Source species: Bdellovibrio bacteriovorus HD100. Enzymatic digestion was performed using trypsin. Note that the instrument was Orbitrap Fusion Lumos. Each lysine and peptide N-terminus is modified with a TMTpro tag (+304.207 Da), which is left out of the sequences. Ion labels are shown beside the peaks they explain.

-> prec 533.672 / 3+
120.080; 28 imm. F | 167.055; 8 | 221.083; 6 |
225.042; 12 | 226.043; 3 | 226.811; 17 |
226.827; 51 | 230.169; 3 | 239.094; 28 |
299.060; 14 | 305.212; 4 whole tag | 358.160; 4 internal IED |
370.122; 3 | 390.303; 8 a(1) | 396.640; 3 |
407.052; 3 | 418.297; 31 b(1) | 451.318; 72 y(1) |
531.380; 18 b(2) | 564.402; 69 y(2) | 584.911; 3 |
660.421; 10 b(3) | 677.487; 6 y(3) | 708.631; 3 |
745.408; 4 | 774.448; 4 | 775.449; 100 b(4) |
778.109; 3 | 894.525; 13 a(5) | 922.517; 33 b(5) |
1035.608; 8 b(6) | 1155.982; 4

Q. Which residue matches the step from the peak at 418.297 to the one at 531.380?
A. The gap is 113.083, which matches leucine or isoleucine (L/I), residue mass 113.084.

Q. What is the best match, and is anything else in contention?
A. IIEDFLLK - very strong

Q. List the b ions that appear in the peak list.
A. b1, b2, b3, b4, b5 and b6.